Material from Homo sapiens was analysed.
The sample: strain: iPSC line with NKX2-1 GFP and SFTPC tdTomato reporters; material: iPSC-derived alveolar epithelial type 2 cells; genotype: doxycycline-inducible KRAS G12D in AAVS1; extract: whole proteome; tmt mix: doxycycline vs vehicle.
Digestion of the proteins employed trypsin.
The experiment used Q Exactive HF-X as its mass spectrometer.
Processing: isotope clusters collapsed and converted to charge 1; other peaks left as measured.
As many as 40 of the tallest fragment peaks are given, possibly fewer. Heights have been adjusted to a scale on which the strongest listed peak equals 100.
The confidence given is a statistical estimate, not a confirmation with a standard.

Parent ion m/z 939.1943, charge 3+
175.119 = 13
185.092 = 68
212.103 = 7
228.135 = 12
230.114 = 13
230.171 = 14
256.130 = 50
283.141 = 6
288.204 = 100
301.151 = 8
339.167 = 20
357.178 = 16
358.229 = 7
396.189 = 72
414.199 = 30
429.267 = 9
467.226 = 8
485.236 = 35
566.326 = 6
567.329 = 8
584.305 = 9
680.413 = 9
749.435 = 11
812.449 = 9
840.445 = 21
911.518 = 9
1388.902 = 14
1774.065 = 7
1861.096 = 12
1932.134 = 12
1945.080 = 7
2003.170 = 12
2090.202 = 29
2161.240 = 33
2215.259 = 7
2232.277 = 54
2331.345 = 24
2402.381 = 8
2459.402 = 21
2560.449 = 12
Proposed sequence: [Acetyl]-AAATGAVAASAASGQAEGK[TMT6plex]K[TMT6plex]ITDLR
Confidence in the match: secure
Mods: acetylation on the N-terminus, a TMT 6/10/11-plex tag on K19 and a TMT 6/10/11-plex tag on K20
Elemental formula: C114[13C]8H209N33[15N]2O40
Precursor mass error: +0.2 ppm
Explained intensity: 88%
Cleavages seen: 15 of 24
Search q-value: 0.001
Peak identities: 175.119 (y1) | 288.204 (y2) | 1388.902 (y8) | 1774.065 (y12) | 1861.096 (y13) | 1932.134 (y14) | 2003.170 (y15) | 2090.202 (y16) | 2161.240 (y17) | 2232.277 (y18) | 2331.345 (y19) | 2402.381 (y20) | 2459.402 (y21) | 2560.449 (y22) | 185.092 (b2) | 256.130 (b3) | 357.178 (b4) | 414.199 (b5) | 485.236 (b6) | 584.305 (b7) | 2215.259 (y18-NH3) | 339.167 (b4-H2O) | 396.189 (b5-H2O) | 467.226 (b6-H2O) | 228.135 (a3) | 212.103 (internal-ATG-H2O) | 230.114 (internal-ATG) | 301.151 (internal-AATG) | 230.171 (cleaved tag)